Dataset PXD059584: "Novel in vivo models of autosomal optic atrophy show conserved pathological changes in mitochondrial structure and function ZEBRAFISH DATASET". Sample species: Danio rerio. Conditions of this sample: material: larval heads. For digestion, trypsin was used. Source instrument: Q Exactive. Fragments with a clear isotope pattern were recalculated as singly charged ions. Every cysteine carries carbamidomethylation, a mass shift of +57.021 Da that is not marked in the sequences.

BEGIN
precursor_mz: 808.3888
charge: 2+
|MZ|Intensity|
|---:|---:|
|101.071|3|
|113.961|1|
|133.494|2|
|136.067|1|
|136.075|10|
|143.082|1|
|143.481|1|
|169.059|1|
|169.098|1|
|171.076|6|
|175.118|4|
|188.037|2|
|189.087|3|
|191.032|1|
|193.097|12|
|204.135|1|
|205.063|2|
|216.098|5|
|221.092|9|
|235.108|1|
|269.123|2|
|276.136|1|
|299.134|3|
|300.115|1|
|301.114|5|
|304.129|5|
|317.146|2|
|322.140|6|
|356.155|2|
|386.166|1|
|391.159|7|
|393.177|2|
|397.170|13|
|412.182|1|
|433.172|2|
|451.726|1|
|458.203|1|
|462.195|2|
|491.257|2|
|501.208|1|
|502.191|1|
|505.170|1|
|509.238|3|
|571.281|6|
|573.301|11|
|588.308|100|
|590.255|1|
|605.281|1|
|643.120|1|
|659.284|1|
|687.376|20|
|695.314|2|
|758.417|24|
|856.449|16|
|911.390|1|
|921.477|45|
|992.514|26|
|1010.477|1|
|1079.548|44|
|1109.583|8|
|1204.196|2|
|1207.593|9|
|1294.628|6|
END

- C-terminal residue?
  R, that is, arginine.

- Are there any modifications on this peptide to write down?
  Nope.

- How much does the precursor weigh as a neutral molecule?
  Take the m/z, subtract 1.00728, multiply what remains by 2, and you get 1614.763 Da.

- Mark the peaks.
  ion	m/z
y1	175.12
y5	491.26
y6	588.31
y7	687.38
y8	758.42
y9	921.48
y10	992.51
y11	1079.55
y12	1207.59
y13	1294.63
b2	221.09
b3	322.14
y6-NH3	571.28
b3-H2O	304.13
b4-H2O	391.16
b9-H2O	911.39
a2	193.10
int PA	169.10
int TS-H2O	171.08
int TS	189.09
int SQ	216.10
int AY	235.11
int TSQ-H2O	299.13
int TSQ	317.15
int SAYA	393.18
imm(Q)	101.07
imm(Y)	136.08

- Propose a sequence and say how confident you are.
  GYTSQSAYAVPAGSTR (secure)

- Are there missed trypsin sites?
  It has none.